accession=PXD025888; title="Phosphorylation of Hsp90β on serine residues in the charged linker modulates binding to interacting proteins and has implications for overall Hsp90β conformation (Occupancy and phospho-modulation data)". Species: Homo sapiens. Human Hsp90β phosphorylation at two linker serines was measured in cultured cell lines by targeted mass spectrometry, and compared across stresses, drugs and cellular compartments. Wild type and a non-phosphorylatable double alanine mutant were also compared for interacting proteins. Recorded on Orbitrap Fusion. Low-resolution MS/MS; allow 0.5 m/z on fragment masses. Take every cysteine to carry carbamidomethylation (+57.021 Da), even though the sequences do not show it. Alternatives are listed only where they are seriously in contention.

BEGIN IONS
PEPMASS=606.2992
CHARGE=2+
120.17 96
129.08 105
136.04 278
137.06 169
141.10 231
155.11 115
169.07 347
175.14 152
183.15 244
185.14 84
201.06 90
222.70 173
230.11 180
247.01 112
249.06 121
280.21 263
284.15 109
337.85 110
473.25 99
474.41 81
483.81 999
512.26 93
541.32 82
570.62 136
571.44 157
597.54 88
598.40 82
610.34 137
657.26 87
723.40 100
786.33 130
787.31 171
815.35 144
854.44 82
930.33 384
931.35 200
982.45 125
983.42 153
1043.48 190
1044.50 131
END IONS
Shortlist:
1. APIDTSDVEEK(+8) (0.99)
Modifications: a heavy SILAC label on K11
Mass error: +2.5 ppm
Share of listed intensity explained: 30%
Cleavages seen: 6 of 10
Organism: Homo sapiens
Peaks accounted for:
a2	141.10
y1	155.11
b2	169.07
y2	284.15
y4	512.26
prec-H2O^2+	597.54
y7	815.35
y8	930.33
y8 isotope	931.35
y9	1043.48
y9 isotope	1044.50